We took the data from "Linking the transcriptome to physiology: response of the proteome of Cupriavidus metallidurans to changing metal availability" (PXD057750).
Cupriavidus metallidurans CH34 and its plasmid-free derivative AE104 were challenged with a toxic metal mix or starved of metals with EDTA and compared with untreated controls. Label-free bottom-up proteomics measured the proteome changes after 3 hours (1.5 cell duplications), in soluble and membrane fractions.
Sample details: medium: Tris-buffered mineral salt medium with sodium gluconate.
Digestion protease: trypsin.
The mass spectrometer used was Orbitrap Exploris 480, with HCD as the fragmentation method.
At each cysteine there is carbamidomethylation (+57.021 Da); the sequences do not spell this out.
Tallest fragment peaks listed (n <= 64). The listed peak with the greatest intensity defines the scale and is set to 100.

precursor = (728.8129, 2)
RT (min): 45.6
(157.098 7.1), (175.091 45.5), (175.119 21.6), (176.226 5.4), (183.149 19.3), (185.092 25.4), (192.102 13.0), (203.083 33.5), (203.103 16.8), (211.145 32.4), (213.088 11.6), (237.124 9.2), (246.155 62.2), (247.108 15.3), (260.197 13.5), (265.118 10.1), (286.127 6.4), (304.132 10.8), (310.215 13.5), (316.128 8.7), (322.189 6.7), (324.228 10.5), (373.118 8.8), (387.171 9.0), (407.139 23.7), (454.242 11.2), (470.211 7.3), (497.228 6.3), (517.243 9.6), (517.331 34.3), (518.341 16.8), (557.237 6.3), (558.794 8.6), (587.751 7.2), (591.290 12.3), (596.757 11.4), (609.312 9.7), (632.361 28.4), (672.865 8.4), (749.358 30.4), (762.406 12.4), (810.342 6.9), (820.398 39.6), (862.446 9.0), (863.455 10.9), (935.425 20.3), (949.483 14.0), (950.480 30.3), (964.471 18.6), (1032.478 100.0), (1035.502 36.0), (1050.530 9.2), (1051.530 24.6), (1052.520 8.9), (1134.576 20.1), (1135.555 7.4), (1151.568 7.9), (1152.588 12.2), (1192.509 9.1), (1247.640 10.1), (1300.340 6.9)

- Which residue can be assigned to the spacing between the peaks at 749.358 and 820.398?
  Gap 71.040: alanine (A), residue mass 71.037.

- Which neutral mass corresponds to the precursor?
  Take the m/z, subtract 1.00728, multiply what remains by 2, and you get 1455.611 Da.

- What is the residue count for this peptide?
  Length: 13 residues.

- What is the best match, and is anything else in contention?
  YTCPDAGTMVDAR
Match probability: 99%

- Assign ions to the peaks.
  175.119 y1, 237.124 a2, 246.155 y2, 247.108 b2-H2O, 265.118 b2, 373.118 int CPD, 407.139 b3-H2O, 587.751 y11-H2O++, 591.290 y5, 596.757 y11++, 749.358 y7, 820.398 y8, 935.425 y9, 1032.478 y10, 1192.509 y11

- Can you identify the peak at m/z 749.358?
  m/z 749.358 is assigned as y7, that is, the last 7 residues (GTMVDAR), charge 1+.

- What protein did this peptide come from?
  Leucine--tRNA ligase (leuS, Q1LJ30), residues 521 to 533.